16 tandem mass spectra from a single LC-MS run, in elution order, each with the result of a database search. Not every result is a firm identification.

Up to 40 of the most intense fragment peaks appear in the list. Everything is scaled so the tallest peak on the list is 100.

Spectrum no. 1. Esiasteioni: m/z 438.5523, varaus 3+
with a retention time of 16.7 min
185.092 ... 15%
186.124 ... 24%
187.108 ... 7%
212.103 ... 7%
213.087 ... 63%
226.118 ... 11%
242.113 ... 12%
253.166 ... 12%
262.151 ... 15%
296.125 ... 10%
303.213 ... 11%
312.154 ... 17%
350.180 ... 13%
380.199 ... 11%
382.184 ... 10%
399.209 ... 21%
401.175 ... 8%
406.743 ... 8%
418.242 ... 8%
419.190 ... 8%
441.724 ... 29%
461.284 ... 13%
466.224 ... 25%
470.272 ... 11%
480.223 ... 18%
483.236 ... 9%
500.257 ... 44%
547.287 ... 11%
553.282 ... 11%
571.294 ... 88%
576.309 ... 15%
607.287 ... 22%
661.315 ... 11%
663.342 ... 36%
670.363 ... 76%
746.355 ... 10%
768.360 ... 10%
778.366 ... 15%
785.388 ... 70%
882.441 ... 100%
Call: none found

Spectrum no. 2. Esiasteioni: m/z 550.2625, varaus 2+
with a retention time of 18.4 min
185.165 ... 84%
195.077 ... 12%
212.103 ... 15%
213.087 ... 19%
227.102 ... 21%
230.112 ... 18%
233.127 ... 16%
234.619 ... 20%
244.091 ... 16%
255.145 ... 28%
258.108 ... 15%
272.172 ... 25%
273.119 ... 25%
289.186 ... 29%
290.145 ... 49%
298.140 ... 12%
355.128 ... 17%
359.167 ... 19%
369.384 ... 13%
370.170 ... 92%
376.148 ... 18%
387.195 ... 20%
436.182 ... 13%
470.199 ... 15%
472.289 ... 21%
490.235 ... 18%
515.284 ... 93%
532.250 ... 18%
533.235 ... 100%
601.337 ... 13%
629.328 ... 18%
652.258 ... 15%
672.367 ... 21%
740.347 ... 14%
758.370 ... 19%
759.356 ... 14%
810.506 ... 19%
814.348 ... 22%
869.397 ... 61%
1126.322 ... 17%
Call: unknown

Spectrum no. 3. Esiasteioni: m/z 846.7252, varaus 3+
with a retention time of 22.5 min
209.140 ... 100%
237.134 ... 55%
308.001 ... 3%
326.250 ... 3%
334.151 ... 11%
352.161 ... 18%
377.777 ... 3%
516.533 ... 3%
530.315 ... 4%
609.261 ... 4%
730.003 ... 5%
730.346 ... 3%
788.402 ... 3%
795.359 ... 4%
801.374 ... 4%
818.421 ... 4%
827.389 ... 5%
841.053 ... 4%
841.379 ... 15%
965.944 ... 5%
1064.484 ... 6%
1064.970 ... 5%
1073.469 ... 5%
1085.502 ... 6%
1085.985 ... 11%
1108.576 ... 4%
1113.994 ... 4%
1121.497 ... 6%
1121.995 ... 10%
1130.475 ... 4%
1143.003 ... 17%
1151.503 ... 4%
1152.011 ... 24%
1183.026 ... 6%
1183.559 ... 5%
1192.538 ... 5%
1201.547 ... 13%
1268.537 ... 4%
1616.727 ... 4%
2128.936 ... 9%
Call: HVDQEAAEERAEQQEEEAQRR
ID confidence: 90%
Other possibilities: nothing close
Intensity explained: 54% | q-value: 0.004 | Taxon: Leishmania mexicana
Ions assigned:
209.140 ... 100% = a2
237.134 ... 55% = b2
308.001 ... 3% = ?
326.250 ... 3% = ?
334.151 ... 11% = b3-H2O
352.161 ... 18% = b3
377.777 ... 3% = ?
516.533 ... 3% = ?
530.315 ... 4% = y4
609.261 ... 4% = b5
730.003 ... 5% = ?
730.346 ... 3% = ?
788.402 ... 3% = y6
795.359 ... 4% = ?
801.374 ... 4% = ?
818.421 ... 4% = ?
827.389 ... 5% = ?
841.053 ... 4% = prec-NH3^3
841.379 ... 15% = ?
965.944 ... 5% = ?
1064.484 ... 6% = ?
1064.970 ... 5% = ?
1073.469 ... 5% = ?
1085.502 ... 6% = ?
1085.985 ... 11% = ?
1108.576 ... 4% = ?
1113.994 ... 4% = ?
1121.497 ... 6% = ?
1121.995 ... 10% = ?
1130.475 ... 4% = ?
1143.003 ... 17% = y19-NH3^2
1151.503 ... 4% = ?
1152.011 ... 24% = ?
1183.026 ... 6% = ?
1183.559 ... 5% = ?
1192.538 ... 5% = y20-NH3^2
1201.547 ... 13% = ?
1268.537 ... 4% = ?
1616.727 ... 4% = ?
2128.936 ... 9% = ?

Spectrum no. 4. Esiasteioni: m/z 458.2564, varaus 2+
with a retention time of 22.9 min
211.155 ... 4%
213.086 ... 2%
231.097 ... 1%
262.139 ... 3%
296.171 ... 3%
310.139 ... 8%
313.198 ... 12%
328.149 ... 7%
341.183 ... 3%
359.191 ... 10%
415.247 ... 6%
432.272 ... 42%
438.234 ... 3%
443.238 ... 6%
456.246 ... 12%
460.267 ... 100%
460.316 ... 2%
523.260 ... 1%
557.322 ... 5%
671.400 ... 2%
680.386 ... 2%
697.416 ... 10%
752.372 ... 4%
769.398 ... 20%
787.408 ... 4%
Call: unassigned

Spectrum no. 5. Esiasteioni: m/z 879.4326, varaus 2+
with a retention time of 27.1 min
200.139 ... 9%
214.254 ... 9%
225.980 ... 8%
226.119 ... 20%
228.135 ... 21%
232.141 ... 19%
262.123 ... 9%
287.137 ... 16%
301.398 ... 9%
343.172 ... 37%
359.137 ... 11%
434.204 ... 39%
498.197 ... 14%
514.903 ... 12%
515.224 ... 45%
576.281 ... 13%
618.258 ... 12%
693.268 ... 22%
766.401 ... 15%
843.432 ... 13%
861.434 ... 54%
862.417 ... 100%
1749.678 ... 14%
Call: not identified

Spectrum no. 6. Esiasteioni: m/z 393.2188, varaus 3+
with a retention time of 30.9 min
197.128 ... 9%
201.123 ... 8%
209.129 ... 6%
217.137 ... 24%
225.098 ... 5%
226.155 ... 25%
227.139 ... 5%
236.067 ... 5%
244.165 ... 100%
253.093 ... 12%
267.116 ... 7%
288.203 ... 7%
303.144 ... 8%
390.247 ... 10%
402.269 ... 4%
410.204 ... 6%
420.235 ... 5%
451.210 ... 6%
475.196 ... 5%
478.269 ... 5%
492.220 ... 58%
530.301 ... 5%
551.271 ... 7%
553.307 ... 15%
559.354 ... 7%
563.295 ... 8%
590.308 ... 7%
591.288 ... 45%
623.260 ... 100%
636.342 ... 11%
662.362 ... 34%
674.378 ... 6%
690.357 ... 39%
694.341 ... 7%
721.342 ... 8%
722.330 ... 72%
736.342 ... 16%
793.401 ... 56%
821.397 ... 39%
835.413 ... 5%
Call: not identified

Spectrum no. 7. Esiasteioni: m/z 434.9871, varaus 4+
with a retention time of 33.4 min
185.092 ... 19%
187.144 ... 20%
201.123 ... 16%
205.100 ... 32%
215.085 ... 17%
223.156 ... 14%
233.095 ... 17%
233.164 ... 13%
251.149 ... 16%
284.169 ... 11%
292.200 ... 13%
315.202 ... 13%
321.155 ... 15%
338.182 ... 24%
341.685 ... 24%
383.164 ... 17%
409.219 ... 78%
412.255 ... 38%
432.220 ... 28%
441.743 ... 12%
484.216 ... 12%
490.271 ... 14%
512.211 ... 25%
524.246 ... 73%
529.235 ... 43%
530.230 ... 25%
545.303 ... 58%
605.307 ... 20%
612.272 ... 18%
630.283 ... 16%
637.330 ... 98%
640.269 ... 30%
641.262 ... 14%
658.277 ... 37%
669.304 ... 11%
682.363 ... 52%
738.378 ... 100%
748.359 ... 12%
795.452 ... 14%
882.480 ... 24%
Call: none found

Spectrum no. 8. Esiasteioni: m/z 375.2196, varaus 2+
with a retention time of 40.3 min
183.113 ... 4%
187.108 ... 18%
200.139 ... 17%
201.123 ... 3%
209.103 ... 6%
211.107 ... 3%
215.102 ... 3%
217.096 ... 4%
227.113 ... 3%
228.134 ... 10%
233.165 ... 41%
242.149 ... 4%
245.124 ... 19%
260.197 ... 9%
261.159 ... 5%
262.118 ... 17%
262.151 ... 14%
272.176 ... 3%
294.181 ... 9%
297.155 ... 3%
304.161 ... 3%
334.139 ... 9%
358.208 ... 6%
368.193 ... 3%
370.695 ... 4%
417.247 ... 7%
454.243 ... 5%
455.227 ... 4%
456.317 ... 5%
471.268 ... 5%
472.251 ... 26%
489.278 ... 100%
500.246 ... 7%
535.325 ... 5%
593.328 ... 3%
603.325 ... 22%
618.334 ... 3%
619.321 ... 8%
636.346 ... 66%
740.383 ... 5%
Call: IFVGGTR
ID confidence: 40%
Other possibilities: another sequence or form, probability 60%
Ions assigned:
183.113 ... 4% = ?
187.108 ... 18% = ?
200.139 ... 17% = ?
201.123 ... 3% = ?
209.103 ... 6% = ?
211.107 ... 3% = ?
215.102 ... 3% = ?
217.096 ... 4% = ?
227.113 ... 3% = ?
228.134 ... 10% = ?
233.165 ... 41% = a2
242.149 ... 4% = ?
245.124 ... 19% = ?
260.197 ... 9% = ?
261.159 ... 5% = b2
262.118 ... 17% = ?
262.151 ... 14% = ?
272.176 ... 3% = ?
294.181 ... 9% = ?
297.155 ... 3% = ?
304.161 ... 3% = ?
334.139 ... 9% = ?
358.208 ... 6% = ?
368.193 ... 3% = ?
370.695 ... 4% = ?
417.247 ... 7% = b4
454.243 ... 5% = ?
455.227 ... 4% = ?
456.317 ... 5% = ?
471.268 ... 5% = y5-H2O
472.251 ... 26% = y5-NH3
489.278 ... 100% = y5
500.246 ... 7% = ?
535.325 ... 5% = ?
593.328 ... 3% = ?
603.325 ... 22% = ?
618.334 ... 3% = y6-H2O
619.321 ... 8% = y6-NH3
636.346 ... 66% = y6
740.383 ... 5% = ?

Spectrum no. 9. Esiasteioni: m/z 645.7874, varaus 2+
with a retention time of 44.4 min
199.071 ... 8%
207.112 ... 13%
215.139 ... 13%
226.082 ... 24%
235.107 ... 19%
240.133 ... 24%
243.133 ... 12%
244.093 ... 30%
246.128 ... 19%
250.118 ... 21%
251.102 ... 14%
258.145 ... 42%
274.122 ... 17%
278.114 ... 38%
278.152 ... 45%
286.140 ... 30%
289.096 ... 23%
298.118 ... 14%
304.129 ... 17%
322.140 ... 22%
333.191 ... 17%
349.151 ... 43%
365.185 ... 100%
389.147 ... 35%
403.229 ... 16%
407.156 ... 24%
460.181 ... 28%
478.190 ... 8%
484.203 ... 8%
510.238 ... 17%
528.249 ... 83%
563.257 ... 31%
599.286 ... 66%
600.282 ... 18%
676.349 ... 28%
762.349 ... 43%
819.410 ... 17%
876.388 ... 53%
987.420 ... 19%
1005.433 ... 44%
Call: no peptide assigned

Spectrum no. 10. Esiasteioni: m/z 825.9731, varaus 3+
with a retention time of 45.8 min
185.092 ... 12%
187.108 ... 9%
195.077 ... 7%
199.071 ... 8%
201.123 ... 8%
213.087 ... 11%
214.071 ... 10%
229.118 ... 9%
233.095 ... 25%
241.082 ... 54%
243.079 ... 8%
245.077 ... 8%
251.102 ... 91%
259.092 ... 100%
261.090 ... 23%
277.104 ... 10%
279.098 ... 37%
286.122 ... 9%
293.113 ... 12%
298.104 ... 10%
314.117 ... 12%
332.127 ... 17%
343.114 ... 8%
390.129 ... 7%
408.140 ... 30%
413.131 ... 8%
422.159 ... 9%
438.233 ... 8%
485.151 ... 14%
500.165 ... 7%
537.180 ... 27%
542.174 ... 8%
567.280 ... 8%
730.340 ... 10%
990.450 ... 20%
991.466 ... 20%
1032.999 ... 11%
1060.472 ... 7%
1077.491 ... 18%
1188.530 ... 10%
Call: not identified
Seems to contain ions of: EMALQSPYYEQYK, charge 2, m/z 825.38; its peaks: b2 at 261.090; b3 at 332.127; y3 at 438.233; y4 at 567.280; y5 at 730.340; y7 at 990.450; y8 at 1077.491

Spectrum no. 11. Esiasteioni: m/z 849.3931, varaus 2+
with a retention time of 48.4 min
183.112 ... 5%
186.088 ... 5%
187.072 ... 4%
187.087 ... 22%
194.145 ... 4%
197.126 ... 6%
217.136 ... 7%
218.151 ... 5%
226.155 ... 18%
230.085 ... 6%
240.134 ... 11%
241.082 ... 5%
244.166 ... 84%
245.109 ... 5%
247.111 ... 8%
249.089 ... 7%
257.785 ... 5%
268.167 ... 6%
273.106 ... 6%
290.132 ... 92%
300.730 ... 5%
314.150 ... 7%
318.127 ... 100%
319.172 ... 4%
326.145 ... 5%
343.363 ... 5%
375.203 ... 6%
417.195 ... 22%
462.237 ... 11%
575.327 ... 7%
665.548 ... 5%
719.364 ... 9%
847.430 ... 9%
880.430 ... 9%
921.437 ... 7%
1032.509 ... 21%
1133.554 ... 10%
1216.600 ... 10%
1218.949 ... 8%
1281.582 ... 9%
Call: no peptide assigned

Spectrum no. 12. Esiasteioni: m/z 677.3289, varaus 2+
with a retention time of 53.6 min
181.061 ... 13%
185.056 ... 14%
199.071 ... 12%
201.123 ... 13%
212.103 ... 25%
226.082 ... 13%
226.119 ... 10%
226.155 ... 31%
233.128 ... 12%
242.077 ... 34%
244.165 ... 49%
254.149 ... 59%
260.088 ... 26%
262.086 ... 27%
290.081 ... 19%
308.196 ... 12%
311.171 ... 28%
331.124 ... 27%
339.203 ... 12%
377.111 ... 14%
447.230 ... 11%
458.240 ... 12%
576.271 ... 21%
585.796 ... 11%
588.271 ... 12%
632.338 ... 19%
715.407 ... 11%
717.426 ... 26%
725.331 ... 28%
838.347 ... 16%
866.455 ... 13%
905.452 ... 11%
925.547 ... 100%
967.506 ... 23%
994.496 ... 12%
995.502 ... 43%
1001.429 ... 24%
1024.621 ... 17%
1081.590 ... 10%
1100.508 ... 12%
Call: C(cam)ESPYPNVFLK
ID confidence: 40%
Other possibilities: another sequence or form, probability 60%
Ions assigned:
181.061 ... 13% = ?
185.056 ... 14% = ?
199.071 ... 12% = ?
201.123 ... 13% = ?
212.103 ... 25% = ?
226.082 ... 13% = ?
226.119 ... 10% = ?
226.155 ... 31% = ?
233.128 ... 12% = ?
242.077 ... 34% = ?
244.165 ... 49% = ?
254.149 ... 59% = ?
260.088 ... 26% = ?
262.086 ... 27% = a2
290.081 ... 19% = b2
308.196 ... 12% = ?
311.171 ... 28% = ?
331.124 ... 27% = ?
339.203 ... 12% = ?
377.111 ... 14% = b3
447.230 ... 11% = ?
458.240 ... 12% = ?
576.271 ... 21% = ?
585.796 ... 11% = ?
588.271 ... 12% = ?
632.338 ... 19% = ?
715.407 ... 11% = ?
717.426 ... 26% = y6
725.331 ... 28% = ?
838.347 ... 16% = ?
866.455 ... 13% = ?
905.452 ... 11% = ?
925.547 ... 100% = ?
967.506 ... 23% = ?
994.496 ... 12% = ?
995.502 ... 43% = ?
1001.429 ... 24% = ?
1024.621 ... 17% = ?
1081.590 ... 10% = ?
1100.508 ... 12% = ?

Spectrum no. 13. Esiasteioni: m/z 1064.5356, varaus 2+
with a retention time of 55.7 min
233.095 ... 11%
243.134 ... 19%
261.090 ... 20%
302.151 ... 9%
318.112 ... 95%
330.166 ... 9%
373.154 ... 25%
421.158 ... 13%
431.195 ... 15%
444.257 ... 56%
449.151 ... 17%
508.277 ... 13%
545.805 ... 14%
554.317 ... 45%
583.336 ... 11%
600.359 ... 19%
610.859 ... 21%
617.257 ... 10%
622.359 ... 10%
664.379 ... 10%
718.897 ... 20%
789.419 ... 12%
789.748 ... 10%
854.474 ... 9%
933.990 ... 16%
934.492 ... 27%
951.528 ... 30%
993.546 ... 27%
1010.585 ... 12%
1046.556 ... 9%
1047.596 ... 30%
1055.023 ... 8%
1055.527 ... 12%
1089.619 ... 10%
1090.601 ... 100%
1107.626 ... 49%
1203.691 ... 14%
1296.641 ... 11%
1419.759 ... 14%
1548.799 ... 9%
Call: RSTVM(ox)QLLETYSDVVQSR
ID confidence: 45%
Other possibilities: another sequence or form, probability 55%
Ions assigned:
233.095 ... 11% = ?
243.134 ... 19% = ?
261.090 ... 20% = ?
302.151 ... 9% = ?
318.112 ... 95% = ?
330.166 ... 9% = ?
373.154 ... 25% = ?
421.158 ... 13% = ?
431.195 ... 15% = ?
444.257 ... 56% = b4
449.151 ... 17% = ?
508.277 ... 13% = ?
545.805 ... 14% = ?
554.317 ... 45% = ?
583.336 ... 11% = ?
600.359 ... 19% = ?
610.859 ... 21% = ?
617.257 ... 10% = ?
622.359 ... 10% = ?
664.379 ... 10% = ?
718.897 ... 20% = ?
789.419 ... 12% = ?
789.748 ... 10% = ?
854.474 ... 9% = ?
933.990 ... 16% = ?
934.492 ... 27% = ?
951.528 ... 30% = ?
993.546 ... 27% = ?
1010.585 ... 12% = ?
1046.556 ... 9% = ?
1047.596 ... 30% = ?
1055.023 ... 8% = ?
1055.527 ... 12% = prec-H2O^2
1089.619 ... 10% = ?
1090.601 ... 100% = ?
1107.626 ... 49% = ?
1203.691 ... 14% = ?
1296.641 ... 11% = y11
1419.759 ... 14% = ?
1548.799 ... 9% = ?

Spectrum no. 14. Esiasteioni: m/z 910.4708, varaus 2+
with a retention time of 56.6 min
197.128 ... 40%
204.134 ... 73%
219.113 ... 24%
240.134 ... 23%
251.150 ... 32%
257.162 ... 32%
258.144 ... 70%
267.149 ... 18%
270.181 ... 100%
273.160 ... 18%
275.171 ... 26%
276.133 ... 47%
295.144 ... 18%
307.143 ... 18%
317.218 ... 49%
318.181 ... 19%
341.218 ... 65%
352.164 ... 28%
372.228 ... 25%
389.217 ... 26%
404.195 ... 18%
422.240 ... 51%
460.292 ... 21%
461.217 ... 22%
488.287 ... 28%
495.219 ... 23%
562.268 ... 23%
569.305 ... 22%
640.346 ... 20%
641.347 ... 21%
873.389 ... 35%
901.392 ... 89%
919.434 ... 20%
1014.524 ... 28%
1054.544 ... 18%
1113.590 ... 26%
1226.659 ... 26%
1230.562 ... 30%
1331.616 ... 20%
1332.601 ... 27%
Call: ELHDVLVLAAC(cam)GVPGGGR
ID confidence: 50%
Other possibilities: RADARPSSGRADSFAAGK, probability 5%; another sequence or form, probability 45%
More than one peptide fits the precursor and some of the fragments.
Ions assigned (best match):
197.128 ... 40% = ?
204.134 ... 73% = ?
219.113 ... 24% = ?
240.134 ... 23% = ?
251.150 ... 32% = ?
257.162 ... 32% = ?
258.144 ... 70% = ?
267.149 ... 18% = ?
270.181 ... 100% = ?
273.160 ... 18% = ?
275.171 ... 26% = ?
276.133 ... 47% = ?
295.144 ... 18% = ?
307.143 ... 18% = ?
317.218 ... 49% = ?
318.181 ... 19% = ?
341.218 ... 65% = ?
352.164 ... 28% = ?
372.228 ... 25% = ?
389.217 ... 26% = ?
404.195 ... 18% = ?
422.240 ... 51% = ?
460.292 ... 21% = ?
461.217 ... 22% = ?
488.287 ... 28% = ?
495.219 ... 23% = b4
562.268 ... 23% = ?
569.305 ... 22% = ?
640.346 ... 20% = ?
641.347 ... 21% = ?
873.389 ... 35% = ?
901.392 ... 89% = ?
919.434 ... 20% = ?
1014.524 ... 28% = y11
1054.544 ... 18% = ?
1113.590 ... 26% = y12
1226.659 ... 26% = y13
1230.562 ... 30% = ?
1331.616 ... 20% = ?
1332.601 ... 27% = ?

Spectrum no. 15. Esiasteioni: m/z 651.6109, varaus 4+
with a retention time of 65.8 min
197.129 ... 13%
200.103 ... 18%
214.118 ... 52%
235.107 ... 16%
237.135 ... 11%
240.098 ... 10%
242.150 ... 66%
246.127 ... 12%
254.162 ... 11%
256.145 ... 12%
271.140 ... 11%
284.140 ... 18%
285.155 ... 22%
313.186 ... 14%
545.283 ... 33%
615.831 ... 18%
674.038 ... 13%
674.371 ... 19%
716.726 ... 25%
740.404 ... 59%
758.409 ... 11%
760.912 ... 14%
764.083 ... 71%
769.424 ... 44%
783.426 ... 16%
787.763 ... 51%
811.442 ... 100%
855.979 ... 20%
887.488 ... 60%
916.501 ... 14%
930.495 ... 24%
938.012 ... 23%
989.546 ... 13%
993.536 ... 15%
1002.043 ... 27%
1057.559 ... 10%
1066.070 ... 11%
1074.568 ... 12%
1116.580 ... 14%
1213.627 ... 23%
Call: not identified

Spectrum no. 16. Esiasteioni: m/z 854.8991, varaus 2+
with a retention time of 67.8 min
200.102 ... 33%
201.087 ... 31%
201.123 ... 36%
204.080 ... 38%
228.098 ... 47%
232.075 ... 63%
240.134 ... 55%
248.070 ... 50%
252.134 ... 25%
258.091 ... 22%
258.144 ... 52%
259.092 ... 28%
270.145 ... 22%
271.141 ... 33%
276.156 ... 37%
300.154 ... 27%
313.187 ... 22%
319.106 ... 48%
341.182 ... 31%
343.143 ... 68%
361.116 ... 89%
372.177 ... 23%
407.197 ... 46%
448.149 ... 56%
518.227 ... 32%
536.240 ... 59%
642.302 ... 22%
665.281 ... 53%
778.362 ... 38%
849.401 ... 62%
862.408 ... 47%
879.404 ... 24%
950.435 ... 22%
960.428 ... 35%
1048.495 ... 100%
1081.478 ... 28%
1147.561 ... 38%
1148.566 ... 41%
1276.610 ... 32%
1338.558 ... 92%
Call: ISC(cam)AEVAQALEEMEK via the M+1 peak
ID confidence: 90%
Other possibilities: nothing close
Intensity explained: 74%
Ions assigned:
200.102 ... 33% = internal AQ
201.087 ... 31% = internal AE
201.123 ... 36% = b2
204.080 ... 38% = internal C(cam)A-CO
228.098 ... 47% = ?
232.075 ... 63% = internal C(cam)A
240.134 ... 55% = ?
248.070 ... 50% = internal SC(cam)
252.134 ... 25% = ?
258.091 ... 22% = ?
258.144 ... 52% = y2-H2O
259.092 ... 28% = internal EE
270.145 ... 22% = ?
271.141 ... 33% = internal AQA
276.156 ... 37% = y2
300.154 ... 27% = internal AEV
313.187 ... 22% = internal QAL
319.106 ... 48% = internal SC(cam)A
341.182 ... 31% = ?
343.143 ... 68% = b3-H2O
361.116 ... 89% = internal C(cam)AE
372.177 ... 23% = internal LEE
407.197 ... 46% = y3
448.149 ... 56% = internal SC(cam)AE
518.227 ... 32% = y4-H2O
536.240 ... 59% = y4
642.302 ... 22% = ?
665.281 ... 53% = y5
778.362 ... 38% = y6
849.401 ... 62% = y7
862.408 ... 47% = ?
879.404 ... 24% = ?
950.435 ... 22% = ?
960.428 ... 35% = y8-NH3
1048.495 ... 100% = y9
1081.478 ... 28% = ?
1147.561 ... 38% = y10
1148.566 ... 41% = y10 iso1
1276.610 ... 32% = y11
1338.558 ... 92% = ?

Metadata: Source organism: Leishmania mexicana MHOM/GT/2001/U1103. The study asks how loss of the axonemal protein CFAP44 changes the protein composition of the Leishmania mexicana flagellar axoneme. Flagellar skeletons were purified from CFAP44 knockout promastigotes and the parental Cas9 T7 line and compared by label-free quantitative proteomics. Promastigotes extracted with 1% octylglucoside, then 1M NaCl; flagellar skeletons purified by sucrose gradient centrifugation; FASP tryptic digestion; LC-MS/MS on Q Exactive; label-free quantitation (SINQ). Sample details: strain: MHOM/GT/2001/U1103 Cas9 T7; material: flagellar skeletons (axonemes) of promastigotes; genotype: parental (Cas9 T7); extract: detergent- and salt-insoluble flagellar skeleton fraction. Proteins were digested with trypsin. Measured on Q Exactive (HCD).